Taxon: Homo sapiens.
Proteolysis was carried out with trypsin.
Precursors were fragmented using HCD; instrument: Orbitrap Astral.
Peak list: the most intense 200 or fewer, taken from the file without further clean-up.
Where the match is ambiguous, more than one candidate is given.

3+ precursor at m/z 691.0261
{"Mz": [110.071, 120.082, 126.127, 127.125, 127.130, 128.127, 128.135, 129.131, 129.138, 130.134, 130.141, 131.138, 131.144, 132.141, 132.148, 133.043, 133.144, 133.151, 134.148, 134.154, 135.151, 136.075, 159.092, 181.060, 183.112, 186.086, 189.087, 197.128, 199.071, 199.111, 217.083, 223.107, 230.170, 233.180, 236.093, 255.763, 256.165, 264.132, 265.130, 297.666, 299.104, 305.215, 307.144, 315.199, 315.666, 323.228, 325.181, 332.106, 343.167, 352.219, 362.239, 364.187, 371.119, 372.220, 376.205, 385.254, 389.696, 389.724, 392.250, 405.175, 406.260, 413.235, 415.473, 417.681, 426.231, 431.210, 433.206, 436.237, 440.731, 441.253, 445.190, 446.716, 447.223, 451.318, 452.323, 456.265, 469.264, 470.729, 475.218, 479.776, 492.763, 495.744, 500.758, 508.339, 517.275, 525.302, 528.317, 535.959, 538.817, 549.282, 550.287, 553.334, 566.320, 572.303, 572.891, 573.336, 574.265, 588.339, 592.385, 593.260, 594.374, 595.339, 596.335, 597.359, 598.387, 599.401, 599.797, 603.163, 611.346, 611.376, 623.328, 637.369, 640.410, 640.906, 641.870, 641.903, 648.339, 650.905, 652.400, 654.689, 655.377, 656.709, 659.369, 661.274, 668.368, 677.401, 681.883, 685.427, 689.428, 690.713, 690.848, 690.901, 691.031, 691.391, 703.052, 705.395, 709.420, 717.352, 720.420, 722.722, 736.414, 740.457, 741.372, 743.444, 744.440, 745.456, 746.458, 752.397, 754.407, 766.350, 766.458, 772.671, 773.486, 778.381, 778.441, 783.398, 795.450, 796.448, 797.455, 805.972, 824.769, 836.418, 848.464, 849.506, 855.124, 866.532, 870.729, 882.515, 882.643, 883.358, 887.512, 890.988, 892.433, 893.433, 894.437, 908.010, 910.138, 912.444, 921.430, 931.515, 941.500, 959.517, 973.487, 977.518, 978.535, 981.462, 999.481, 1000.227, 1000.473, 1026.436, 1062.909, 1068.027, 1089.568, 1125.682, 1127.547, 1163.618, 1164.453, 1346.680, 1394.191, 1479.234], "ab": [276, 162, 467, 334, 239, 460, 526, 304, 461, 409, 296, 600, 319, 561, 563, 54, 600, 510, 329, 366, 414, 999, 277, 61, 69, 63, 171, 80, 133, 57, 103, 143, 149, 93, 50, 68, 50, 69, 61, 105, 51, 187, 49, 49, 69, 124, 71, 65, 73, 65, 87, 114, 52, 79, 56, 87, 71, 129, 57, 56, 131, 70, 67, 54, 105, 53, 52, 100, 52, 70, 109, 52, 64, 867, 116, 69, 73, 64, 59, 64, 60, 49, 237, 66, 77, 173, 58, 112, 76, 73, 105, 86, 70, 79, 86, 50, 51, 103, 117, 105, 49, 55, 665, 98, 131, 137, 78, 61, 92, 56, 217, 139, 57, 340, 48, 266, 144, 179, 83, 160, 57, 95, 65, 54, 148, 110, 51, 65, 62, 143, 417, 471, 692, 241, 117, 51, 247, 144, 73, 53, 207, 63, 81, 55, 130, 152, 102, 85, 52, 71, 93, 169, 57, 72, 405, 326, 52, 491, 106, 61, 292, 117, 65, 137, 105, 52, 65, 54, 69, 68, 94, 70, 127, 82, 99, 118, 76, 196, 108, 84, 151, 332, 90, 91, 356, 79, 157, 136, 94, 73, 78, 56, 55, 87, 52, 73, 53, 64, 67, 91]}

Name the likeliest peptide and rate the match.
[TMTpro]-GYALSYLSEDGC[Carbamidomethyl]K[TMTpro], 99%

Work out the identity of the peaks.
y_1 = 451.318 | y_2 = 611.346 | y_3 = 668.368 | y_4 = 783.398 | y_5 = 912.444 | y_6 = 999.481 | b_1 = 362.239 | b_2 = 525.302 | b_3 = 596.335 | b_4 = 709.420 | b_5 = 796.448 | b_6 = 959.517 | y_2-NH3 2+ = 297.666 | y_5-H2O = 894.437 | y_6-H2O = 981.462 | b_5-H2O = 778.441 | b_6-H2O = 941.500 | a_6 = 931.515 | prec 3+ = 691.031 | int. SED = 332.106 | int. LSY = 364.187 | int. LSED = 445.190 | imm. C(cam) = 133.043 | imm. Y = 136.075 | tag ion = 305.215 | reporter = 126.127 | reporter = 127.125 | reporter = 127.130 | reporter = 128.127 | reporter = 128.135 | reporter = 129.131 | reporter = 129.138 | reporter = 130.134 | reporter = 130.141 | reporter = 131.138 | reporter = 131.144 | reporter = 132.141 | reporter = 132.148 | reporter = 133.144 | reporter = 133.151 | reporter = 134.148 | reporter = 134.154 | reporter = 135.151 | y_1 isotope = 452.323 | b_5 isotope = 797.455